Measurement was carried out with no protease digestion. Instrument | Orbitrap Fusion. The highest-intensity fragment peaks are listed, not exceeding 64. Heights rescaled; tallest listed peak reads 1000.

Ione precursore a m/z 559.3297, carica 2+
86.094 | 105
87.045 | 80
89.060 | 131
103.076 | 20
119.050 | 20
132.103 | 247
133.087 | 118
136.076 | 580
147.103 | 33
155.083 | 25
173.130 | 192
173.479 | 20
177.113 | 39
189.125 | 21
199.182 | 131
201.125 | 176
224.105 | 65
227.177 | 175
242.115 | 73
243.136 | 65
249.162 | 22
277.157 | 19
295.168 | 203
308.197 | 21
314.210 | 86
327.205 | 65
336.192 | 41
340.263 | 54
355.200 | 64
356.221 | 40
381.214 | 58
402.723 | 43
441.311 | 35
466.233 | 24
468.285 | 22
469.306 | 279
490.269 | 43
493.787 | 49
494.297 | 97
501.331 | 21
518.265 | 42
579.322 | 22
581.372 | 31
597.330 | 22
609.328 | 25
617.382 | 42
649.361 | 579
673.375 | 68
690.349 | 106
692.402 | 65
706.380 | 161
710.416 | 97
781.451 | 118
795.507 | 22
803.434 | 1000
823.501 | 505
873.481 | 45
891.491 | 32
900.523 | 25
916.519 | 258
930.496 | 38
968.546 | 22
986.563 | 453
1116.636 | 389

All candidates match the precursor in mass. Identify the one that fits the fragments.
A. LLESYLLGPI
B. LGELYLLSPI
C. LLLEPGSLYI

LLLEPGSLYI, option C. Counting the matched b and y ions gives 5 for A, 2 for B and 10 for C.

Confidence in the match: near certain
Fragment assignments: 132.103: y1, 136.076: Imm-Y, 155.083: internal PG, 173.130: internal SL-CO, 199.182: a2, 201.125: internal SL, 224.105: internal PGS-H2O, 227.177: b2, 242.115: internal PGS, 243.136: internal LE, 277.157: y2-H2O, 295.168: y2, 340.263: b3, 355.200: internal PGSL, 356.221: internal LLE, 441.311: a4, 469.306: b4, 518.265: internal PGSLY, 649.361: y6, 692.402: b7-H2O, 710.416: b7, 795.507: a8, 823.501: b8, 873.481: y8-H2O, 891.491: y8, 968.546: b9-H2O, 986.563: b9